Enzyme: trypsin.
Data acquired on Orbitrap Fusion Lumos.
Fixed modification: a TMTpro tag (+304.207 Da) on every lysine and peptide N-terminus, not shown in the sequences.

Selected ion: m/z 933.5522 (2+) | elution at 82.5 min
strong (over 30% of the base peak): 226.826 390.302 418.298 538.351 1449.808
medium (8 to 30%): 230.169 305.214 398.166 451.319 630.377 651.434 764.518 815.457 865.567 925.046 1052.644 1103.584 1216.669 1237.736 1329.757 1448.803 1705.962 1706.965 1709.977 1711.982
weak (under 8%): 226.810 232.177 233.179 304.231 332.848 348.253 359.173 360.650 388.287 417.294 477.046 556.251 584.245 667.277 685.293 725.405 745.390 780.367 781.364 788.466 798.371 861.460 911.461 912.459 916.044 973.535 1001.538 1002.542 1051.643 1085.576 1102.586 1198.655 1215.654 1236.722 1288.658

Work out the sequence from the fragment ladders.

At charge 2+, a precursor m/z of 933.5522 gives a neutral mass of 1865.090 Da.

y ions, from the C-terminus, starting at water plus a proton (19.018):
y1 451.319: +432.301 = K(+304.21)
y2 538.351: +87.032 = S
y3 651.434: +113.083 = L/I
y4 764.518: +113.084 = L/I
y5 865.567: +101.049 = T
y6 1051.643: +186.076 = W
y8 1236.722: +185.079 = a gap that fits A + N, or G + Q (order open)
y10 1448.803: +212.081 = a gap that fits D + P (order open)
Gap between the last y ion and the whole peptide (MH+): 417.29 = L/I with the terminal +304.21

The b-ion series, read from the N-terminus, with a start of 1.007 (one proton):
b1 418.298: +417.291 = L/I with the terminal +304.21
b3 630.377: +212.079 = a gap that fits D + P (order open)
b5 815.457: +185.080 = a gap that fits A + N, or G + Q (order open)
b6 1001.538: +186.081 = W
b7 1102.586: +101.048 = T

These singly charged ions give only part of the sequence: L[212.079][185.080]WTLLSK. Any L could be I.

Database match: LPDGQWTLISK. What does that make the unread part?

212.079 = PD (calculated 212.080)
185.080 = GQ (calculated 185.080)
The peptide's calculated mass is 1865.091 Da.

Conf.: 99%
Identified fragments: tag ion 305.214, a1 390.302, int PDGQ 398.166, b1 418.298, y1 451.319, y2 538.351, int PDGQW 584.245, b3 630.377, y3 651.434, int PDGQWT 685.293, y4 764.518, b5 815.457, y5 865.567, prec-NH3²⁺ 925.046, a6 973.535, b6 1001.538, y6 1051.643, b7 1102.586, y8 1236.722, y10 1448.803